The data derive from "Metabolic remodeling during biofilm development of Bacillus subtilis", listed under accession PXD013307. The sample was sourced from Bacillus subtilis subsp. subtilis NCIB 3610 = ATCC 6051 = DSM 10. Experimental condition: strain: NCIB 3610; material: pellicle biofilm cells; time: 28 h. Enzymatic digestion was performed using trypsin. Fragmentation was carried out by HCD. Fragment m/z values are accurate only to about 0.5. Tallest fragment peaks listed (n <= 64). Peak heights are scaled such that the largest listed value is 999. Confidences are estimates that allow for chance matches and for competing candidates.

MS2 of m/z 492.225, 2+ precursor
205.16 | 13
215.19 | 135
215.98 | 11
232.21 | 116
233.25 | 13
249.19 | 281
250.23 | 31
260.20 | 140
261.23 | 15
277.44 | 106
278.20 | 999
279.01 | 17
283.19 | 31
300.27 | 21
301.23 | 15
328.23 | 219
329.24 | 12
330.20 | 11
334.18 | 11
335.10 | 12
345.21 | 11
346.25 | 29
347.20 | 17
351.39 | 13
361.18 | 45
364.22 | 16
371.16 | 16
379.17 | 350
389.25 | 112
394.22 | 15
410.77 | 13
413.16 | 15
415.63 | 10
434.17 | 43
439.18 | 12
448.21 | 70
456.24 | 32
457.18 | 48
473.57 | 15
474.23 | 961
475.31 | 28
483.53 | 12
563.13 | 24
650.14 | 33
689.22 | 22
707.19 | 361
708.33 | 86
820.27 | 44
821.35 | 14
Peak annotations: 232.21 (y2), 434.17 (y4), 563.13 (y5), 650.14 (y6), 707.19 (y7), 820.27 (y8), 689.22 (y7-H2O), 249.19 (a2), 708.33 (y7 isotope), 821.35 (y8 isotope)
Candidate: YLGSESDGR [almost certain]
Modifications: none
Matched intensity: 22%
Bonds covered: 6 of 8
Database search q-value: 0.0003
Protein: Alkanesulfonate monooxygenase (ssuD, P40402)
Species: Bacillus subtilis